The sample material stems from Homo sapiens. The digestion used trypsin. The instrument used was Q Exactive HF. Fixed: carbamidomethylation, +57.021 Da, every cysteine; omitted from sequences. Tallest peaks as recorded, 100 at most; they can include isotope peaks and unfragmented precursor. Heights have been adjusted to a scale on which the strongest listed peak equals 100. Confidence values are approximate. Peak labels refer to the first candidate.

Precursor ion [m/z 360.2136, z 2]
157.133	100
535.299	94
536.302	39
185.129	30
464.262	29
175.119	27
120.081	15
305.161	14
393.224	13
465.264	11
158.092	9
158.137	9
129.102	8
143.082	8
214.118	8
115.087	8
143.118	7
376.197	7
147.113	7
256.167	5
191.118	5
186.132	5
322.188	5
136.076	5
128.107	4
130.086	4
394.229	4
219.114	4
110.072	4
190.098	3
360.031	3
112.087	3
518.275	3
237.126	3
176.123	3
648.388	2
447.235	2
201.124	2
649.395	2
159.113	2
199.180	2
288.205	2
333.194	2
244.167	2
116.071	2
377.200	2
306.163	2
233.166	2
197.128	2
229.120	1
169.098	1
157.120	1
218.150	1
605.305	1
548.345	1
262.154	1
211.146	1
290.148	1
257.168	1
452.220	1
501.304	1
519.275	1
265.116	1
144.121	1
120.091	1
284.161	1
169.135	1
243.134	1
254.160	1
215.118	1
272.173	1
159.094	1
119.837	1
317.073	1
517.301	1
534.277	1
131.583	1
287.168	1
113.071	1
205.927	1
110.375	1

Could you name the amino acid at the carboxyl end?
R (arginine).

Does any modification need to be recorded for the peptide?
No, none to report.

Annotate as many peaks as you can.
y1 +R (175.119), y2 +F (322.188), y3 +A (393.224), y4 +A (464.262), y5 +A (535.299), y6 +L (648.388), b2 +AL (185.129), b3 +A (256.167), y1-17 (158.092), y2-17 (305.161), y3-17 (376.197), y4-17 (447.235), y5-17 (518.275), a2 (157.133), int. AA-28 (115.087), int. AA (143.082), int. AF-28 (191.118), int. AAA (214.118), int. AF (219.114), int. AAF (290.148), R-17 immonium (112.087), F immonium (120.081), a2 iso1 (158.137), y1-17 iso1 (159.094), y1 iso1 (176.123), b2 iso1 (186.132), b3 iso1 (257.168), y2-17 iso1 (306.163), y3-17 iso1 (377.200), y3 iso1 (394.229), y4 iso1 (465.264), y5-17 iso1 (519.275), y5 iso1 (536.302)

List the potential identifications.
{"ALAAAFR": "confident"}

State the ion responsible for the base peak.
Identity of m/z 157.133: a2 - the first 2 residues (AL), charge 1+, minus CO.

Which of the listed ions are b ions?
b2 and b3.